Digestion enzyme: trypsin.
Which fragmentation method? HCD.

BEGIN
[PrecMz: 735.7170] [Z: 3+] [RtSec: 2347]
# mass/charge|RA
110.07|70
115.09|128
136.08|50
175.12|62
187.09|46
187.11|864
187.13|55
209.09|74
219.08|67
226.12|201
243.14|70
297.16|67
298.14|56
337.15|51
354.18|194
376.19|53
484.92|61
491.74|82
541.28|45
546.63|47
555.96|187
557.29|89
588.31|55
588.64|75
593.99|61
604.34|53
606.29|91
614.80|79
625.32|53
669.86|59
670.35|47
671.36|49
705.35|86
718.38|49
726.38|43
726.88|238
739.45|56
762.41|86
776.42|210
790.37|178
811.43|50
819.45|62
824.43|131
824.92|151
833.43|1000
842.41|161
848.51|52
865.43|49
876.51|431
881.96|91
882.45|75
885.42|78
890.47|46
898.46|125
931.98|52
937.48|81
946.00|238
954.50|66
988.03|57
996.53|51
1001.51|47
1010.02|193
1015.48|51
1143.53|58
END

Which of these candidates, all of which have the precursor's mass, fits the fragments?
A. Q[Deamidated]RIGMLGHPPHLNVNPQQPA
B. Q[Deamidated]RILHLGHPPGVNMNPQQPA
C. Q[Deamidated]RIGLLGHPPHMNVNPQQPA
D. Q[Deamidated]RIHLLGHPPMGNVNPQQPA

Answer C: Q[Deamidated]RIGLLGHPPHMNVNPQQPA. Matched b and y ion counts: 8 for A, 7 for B, 11 for C and 8 for D.

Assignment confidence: good
What each peak is: y(2) 187.11, b(7) 739.45, b(8) 876.51, b(11)^2 604.34, b(12)^2 669.86, b(13)^2 726.88, b(14)^2 776.42, b(15)^2 833.43, b(16)^2 881.96, b(17)^2 946.00, b(18)^2 1010.02, y(3)-H2O 297.16, y(3)-NH3 298.14, b(15)-H2O^2 824.43, b(15)-NH3^2 824.92, b(17)-NH3^2 937.48, b(18)-NH3^2 1001.51, a(8) 848.51, internal-PQ 226.12, internal-PQQ 354.18, Imm-H 110.07